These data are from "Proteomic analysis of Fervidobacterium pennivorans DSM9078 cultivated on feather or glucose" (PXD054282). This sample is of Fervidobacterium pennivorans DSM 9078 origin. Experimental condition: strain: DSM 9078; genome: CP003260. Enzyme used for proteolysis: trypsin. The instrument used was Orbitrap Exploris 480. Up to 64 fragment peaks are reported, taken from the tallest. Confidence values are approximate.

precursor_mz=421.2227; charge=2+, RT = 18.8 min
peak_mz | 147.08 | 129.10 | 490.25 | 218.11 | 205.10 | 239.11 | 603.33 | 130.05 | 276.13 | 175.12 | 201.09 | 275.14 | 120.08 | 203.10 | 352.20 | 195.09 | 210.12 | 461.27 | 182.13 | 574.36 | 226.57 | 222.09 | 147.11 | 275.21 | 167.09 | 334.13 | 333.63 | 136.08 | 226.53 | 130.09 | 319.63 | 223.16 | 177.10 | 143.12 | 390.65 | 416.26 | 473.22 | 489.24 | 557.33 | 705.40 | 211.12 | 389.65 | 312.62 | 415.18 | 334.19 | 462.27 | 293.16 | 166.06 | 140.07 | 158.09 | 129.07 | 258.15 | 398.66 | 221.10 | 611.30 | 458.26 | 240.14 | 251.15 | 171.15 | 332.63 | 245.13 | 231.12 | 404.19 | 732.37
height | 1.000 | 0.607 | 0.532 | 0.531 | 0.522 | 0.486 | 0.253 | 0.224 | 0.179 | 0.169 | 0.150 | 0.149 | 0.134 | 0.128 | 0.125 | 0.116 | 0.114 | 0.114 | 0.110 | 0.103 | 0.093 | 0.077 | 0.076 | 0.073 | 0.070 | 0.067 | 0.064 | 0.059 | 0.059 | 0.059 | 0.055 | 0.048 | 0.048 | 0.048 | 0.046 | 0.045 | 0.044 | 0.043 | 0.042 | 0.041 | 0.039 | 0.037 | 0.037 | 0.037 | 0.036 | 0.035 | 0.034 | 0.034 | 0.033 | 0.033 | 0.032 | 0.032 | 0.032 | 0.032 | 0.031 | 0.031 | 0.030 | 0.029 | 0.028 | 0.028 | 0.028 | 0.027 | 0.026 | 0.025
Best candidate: THIPMSR
Conf.: medium
Not ruled out: none in contention
Precursor neutral mass: 840.431 Da
What each peak is: 158.09 [y1-NH3] | 175.12 [y1] | 211.12 [a2] | 221.10 [b2-H2O] | 239.11 [b2] | 245.13 [y2-NH3] | 293.16 [y5-H2O^2] | 334.19 [b3-H2O] | 352.20 [b3] | 473.22 [y4-NH3] | 490.25 [y4] | 603.33 [y5]
Likely interfering peptide: VKETVMLGEKK (3+, m/z 421.25): 147.11 [y1] | 275.21 [y2] | 458.26 [b4] | 461.27 [y4] | 557.33 [b5] | 574.36 [y5] | 705.40 [y6]